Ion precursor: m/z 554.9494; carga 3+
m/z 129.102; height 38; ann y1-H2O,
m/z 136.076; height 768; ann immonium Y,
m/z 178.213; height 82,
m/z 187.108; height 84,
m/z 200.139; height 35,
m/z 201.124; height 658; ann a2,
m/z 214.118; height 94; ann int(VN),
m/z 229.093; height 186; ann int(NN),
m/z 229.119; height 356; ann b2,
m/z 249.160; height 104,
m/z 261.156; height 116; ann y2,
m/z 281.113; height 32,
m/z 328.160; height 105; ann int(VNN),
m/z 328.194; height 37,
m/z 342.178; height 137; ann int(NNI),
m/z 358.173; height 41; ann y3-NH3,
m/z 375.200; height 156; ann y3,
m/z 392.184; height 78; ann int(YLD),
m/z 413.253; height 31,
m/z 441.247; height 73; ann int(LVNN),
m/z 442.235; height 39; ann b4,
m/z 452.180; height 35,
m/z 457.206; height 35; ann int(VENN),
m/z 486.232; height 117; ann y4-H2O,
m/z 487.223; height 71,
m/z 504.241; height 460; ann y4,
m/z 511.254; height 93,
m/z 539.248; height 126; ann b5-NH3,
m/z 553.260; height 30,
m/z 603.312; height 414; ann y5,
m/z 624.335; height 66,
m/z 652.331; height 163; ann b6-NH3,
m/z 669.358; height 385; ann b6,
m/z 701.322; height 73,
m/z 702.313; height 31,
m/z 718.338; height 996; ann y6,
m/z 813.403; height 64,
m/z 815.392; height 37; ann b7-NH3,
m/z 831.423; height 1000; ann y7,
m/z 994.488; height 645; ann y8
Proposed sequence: DLVNNIYLDVENNK
Chance of being right: 99%
PTMs: none
Calculated monoisotopic mass: 1661.8261 Da
Precursor error: +0.2 ppm
Backbone bonds with an ion: 9 of 13
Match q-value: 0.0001
Measured neutral mass: 1661.826 Da

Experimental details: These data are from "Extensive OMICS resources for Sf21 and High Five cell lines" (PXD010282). Species in the dataset: Spodoptera frugiperda and Trichoplusia ni. Experimental condition: strain: High Five; material: cells; extract: tryptic peptides, high pH reversed-phase prefractionated; method: MaxQuant Andromeda peak list, HCD FTMS. Protease for the digest: trypsin. Fragments with a clear isotope pattern were recalculated as singly charged ions.